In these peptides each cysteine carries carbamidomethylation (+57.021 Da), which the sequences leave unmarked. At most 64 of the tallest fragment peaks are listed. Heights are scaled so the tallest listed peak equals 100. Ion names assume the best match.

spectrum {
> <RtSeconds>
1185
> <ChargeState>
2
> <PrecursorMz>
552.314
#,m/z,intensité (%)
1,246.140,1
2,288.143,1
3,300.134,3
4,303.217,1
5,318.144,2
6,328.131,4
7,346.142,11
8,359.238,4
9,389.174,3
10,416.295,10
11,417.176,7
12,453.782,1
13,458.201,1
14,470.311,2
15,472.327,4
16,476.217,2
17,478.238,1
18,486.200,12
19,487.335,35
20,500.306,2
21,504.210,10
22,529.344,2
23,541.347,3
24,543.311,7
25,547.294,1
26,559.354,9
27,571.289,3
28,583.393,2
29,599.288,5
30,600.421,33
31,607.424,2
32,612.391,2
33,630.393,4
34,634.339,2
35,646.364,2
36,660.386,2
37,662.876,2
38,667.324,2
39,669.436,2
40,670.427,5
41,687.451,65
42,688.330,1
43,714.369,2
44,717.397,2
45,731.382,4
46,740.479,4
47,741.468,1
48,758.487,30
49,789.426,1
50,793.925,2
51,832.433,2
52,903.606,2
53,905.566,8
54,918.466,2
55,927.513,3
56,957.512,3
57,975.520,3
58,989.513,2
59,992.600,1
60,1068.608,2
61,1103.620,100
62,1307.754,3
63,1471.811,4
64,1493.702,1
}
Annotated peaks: y2 +RK = 303.217, y3 +L = 416.295, y4 +A = 487.335, y5 +L = 600.421, y6 +S = 687.451, y7 +A = 758.487, y8 +F = 905.566, y9 +S = 992.600, b3 +(pyro)-QSF = 346.142, b4 +A = 417.176, b5 +S = 504.210, b7 +LA = 688.330, b9 +LR = 957.512, y4-NH3 = 470.311, y5-NH3 = 583.393, y6-H2O = 669.436, y6-NH3 = 670.427, y7-H2O = 740.479, y7-NH3 = 741.468, b3-H2O = 328.131, b5-H2O = 486.200, b6-H2O = 599.288, a3 = 318.144, a5 = 476.217, p-H2O 2+ = 543.311, p = 1103.620
Interpretation: (pyro)-QSFASLALRK
Probability: 99%
Calculated mass: 1102.6135 Da
Explained intensity: 80%
Bond coverage: 9 of 9
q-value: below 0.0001
Protein: Ankyrin-3 (Ank3, G5E8K5)

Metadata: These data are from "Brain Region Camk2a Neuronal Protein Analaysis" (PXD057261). The biological source of the sample is Mus musculus. Digestion of the proteins employed trypsin. Instrument: timsTOF Pro.